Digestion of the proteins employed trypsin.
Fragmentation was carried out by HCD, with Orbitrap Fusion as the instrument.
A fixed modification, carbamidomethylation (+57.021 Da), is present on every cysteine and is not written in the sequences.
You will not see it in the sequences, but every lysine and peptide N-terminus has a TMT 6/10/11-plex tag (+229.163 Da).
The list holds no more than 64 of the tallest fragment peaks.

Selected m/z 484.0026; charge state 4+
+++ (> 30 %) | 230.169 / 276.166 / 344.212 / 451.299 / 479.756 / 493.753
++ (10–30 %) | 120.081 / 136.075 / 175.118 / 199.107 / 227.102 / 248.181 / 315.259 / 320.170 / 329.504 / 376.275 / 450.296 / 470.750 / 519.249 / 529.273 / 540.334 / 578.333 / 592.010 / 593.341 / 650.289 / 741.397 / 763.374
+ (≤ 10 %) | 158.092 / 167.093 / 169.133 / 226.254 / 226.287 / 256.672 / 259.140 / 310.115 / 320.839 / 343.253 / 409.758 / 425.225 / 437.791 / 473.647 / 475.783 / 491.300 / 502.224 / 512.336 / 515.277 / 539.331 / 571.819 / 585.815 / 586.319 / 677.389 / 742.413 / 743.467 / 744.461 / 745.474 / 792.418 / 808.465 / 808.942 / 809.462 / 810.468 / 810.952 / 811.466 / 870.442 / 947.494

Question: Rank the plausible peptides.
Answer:
* NPVHN(deam)GHALLMQDTR - secure

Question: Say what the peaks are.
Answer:
158.092: y1-NH3
175.118: y1
230.169: intact tag
259.140: y2-NH3
276.166: y2
310.115: int(HN(deam)G)
329.504: b7+++
344.212: b1
425.225: b6++
493.753: b7++
502.224: y4-NH3
512.336: a3
519.249: y4
529.273: b8++
540.334: b3
585.815: b9++
586.319: b9++ 13C
650.289: y5
677.389: b4
763.374: y6
792.418: b5
947.494: y8